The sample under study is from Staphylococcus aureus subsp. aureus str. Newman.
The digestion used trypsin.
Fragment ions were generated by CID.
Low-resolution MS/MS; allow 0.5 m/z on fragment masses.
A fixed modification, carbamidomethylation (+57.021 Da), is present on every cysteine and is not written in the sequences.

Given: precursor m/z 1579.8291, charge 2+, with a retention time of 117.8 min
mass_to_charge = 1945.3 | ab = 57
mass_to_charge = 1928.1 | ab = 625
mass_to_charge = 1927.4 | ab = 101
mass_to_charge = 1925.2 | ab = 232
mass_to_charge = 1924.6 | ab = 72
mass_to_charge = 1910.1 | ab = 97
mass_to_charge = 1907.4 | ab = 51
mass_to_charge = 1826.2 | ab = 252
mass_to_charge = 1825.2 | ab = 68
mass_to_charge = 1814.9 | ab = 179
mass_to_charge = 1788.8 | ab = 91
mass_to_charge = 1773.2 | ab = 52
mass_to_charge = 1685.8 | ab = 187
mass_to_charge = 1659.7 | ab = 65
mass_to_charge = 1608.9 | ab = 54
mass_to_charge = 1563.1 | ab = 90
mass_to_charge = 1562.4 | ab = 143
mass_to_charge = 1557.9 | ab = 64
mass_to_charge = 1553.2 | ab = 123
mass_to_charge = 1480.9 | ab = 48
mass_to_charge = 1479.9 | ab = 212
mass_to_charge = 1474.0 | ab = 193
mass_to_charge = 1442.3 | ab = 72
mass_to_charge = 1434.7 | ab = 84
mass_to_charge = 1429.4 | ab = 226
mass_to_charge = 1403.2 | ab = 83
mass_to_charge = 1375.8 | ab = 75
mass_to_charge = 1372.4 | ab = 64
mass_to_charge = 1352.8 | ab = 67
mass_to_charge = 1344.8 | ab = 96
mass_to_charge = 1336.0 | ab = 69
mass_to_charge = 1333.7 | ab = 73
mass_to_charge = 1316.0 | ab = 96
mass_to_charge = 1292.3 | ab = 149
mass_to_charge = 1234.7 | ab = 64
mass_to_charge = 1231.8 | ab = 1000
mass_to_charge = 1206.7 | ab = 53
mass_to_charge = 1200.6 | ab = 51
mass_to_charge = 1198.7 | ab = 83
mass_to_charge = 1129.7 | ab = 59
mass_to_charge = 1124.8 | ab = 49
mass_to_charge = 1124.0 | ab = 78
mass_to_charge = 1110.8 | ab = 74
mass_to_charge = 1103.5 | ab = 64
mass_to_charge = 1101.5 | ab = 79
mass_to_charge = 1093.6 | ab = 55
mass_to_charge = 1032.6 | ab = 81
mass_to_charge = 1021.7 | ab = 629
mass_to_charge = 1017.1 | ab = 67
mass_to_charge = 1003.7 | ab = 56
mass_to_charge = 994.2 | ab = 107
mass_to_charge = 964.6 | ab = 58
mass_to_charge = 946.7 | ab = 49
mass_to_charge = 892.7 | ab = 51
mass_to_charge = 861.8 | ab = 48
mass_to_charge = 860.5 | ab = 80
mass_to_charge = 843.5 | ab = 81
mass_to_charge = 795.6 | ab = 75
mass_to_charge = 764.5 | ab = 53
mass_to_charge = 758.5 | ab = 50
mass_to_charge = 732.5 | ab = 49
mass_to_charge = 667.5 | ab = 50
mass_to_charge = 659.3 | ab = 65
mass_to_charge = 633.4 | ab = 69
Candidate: SLTGGCPMGPYIVTK[+8.0142]DELPLPENVNIVTK[+8.0142], 99%
PTMs: a heavy SILAC label on K15 and a heavy SILAC label on K29 | Bonds covered: 12 of 28 | Protein: Uncharacterized protein SAV0968 (SAV0968, Q99VC2) | Species: Staphylococcus aureus
Ions assigned:
* 795.6 = y7
* 843.5 = b9-H2O or b16^2
* 964.6 = b18^2
* 1003.7 = y9-H2O
* 1021.7 = y9
* 1093.6 = a11
* 1103.5 = b11-H2O
* 1206.7 = a12
* 1231.8 = y11
* 1234.7 = b12
* 1292.3 = y23^2
* 1333.7 = b13
* 1344.8 = y12
* 1372.4 = y24^2
* 1429.4 = y26^2
* 1434.7 = b14
* 1474.0 = y13
* 1479.9 = y27^2
* 1685.8 = b16
* 1814.9 = b17
* 1826.2 = y16
* 1910.1 = b18-H2O
* 1925.2 = y17
* 1928.1 = b18